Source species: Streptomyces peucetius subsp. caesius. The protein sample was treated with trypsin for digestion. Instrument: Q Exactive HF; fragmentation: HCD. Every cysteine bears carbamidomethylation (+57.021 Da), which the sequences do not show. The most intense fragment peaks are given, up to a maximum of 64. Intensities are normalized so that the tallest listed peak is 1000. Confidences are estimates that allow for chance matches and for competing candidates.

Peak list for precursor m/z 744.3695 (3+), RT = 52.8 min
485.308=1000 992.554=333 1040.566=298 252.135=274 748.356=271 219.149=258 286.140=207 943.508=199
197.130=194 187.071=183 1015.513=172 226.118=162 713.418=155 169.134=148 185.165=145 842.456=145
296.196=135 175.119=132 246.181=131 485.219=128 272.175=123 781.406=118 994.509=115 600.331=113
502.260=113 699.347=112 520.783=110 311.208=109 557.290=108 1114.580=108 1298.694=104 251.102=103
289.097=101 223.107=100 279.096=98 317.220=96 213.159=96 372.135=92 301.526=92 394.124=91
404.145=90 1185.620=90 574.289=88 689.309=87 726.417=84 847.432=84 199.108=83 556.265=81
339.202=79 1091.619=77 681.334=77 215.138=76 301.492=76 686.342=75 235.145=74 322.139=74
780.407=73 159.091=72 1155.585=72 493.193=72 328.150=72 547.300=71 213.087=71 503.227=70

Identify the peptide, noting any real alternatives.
{"LCGATPVVYDDPTELDPAGLK": 0.99}

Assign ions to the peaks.
226.118 is PAG internal | 289.097 is CGA internal | 296.196 is PVV internal | 317.220 is y3 | 328.150 is PTE internal | 339.202 is PAGL internal | 394.124 is YDD internal | 485.219 is b5-H2O | 485.308 is y5 | 493.193 is VYDD internal | 503.227 is b5 | 520.783 is y10^2 | 574.289 is PVVYD internal | 600.331 is y6 | 681.334 is b7-H2O | 689.309 is PVVYDD internal | 699.347 is b7 | 713.418 is y7 | 780.407 is b8-H2O | 842.456 is y8 | 943.508 is y9 | 1040.566 is y10 | 1155.585 is y11

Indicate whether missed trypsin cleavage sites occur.
There are none.

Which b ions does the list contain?
b5 and b7.

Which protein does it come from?
Succinyldiaminopimelate transaminase (dapC, A0ABY6IBH6), residues 131 to 151.

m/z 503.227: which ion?
The ion b5 gives the peak at m/z 503.227; it corresponds to the first 5 residues (LCGAT), charge 1+.